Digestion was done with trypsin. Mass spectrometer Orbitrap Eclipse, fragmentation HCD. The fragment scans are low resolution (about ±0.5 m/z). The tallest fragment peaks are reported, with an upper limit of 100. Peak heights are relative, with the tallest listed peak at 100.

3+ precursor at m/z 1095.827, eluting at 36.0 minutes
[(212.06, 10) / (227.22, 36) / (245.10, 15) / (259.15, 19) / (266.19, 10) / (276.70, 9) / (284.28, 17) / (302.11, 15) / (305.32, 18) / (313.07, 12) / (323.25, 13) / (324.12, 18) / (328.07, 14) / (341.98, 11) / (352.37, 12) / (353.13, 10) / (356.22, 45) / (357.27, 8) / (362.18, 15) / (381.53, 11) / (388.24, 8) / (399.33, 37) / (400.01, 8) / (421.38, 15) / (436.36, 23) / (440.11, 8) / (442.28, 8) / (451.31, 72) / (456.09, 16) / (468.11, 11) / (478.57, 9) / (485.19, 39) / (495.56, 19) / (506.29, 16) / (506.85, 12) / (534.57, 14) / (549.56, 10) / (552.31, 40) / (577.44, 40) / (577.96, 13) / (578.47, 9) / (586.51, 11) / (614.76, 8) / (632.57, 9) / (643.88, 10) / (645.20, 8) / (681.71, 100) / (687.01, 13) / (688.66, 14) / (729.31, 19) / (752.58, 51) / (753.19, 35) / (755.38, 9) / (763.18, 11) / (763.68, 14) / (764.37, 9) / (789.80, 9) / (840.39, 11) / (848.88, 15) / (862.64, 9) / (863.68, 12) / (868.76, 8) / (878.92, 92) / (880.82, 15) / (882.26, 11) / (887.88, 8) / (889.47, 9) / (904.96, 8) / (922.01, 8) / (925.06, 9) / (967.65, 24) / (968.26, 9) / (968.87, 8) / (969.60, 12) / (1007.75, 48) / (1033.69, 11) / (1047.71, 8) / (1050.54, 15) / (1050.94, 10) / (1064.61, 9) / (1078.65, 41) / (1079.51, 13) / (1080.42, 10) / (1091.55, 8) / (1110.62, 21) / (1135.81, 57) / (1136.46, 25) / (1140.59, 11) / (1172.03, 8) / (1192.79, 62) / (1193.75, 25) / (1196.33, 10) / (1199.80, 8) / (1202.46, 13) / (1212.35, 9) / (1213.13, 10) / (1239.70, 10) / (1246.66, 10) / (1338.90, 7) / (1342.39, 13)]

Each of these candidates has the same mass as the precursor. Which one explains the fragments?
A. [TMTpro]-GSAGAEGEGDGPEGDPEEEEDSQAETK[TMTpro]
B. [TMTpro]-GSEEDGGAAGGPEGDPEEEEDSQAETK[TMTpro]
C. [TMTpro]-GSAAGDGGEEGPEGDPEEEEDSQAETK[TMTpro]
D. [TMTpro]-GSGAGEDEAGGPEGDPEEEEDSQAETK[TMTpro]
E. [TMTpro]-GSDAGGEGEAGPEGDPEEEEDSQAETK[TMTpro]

D
Matched b and y ions: 13 for A, 16 for B, 14 for C, 18 for D and 14 for E.

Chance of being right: 0.99
Interpreted peaks:
- 421.38: a2
- 440.11: b7^2
- 451.31: y1
- 506.29: b3
- 552.31: y2
- 577.44: b4
- 681.71: y3
- 752.58: y4
- 763.68: b6
- 862.64: y5-18
- 880.82: y5
- 967.65: y6
- 1007.75: b8
- 1047.71: y16^2
- 1078.65: b9
- 1079.51: b9+i
- 1135.81: b10
- 1192.79: b11
- 1193.75: b11+i